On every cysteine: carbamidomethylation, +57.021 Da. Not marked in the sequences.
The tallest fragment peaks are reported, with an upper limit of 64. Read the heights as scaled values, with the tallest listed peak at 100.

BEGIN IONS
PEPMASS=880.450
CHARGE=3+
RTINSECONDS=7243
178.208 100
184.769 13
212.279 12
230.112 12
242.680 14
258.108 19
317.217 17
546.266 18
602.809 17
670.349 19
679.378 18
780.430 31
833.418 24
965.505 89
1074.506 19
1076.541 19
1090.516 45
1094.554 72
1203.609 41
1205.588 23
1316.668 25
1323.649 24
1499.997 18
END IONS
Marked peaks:
317.22 → y3+
679.38 → y6+
780.43 → y7+
965.51 → y9+
1094.55 → y10+
1323.65 → y12+
670.35 → b6+
833.42 → b7+
1090.52 → b9+
1203.61 → b10+
1316.67 → b11+
1076.54 → y10-H2O+
1205.59 → y11-NH3+
602.81 → y11-H2O++
230.11 → int TQ
258.11 → int QE
Peptide matches:
- DKAQNLYQELLTQEGQTSFQGLK	0.90
Modifications: none
Bonds covered: 10 of 22
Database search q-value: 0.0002
Measured neutral mass: 2638.328 Da

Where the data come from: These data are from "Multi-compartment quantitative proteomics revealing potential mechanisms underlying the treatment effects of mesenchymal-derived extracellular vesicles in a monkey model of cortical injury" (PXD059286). Organism(s): Macaca mulatta. The sample: material: depleted plasma; health: cortical injury of primary motor cortex; time: 14 days after injury (before second infusion). Proteins were digested with trypsin. Tandem mass spectra were obtained on Orbitrap Fusion Lumos by means of HCD fragmentation.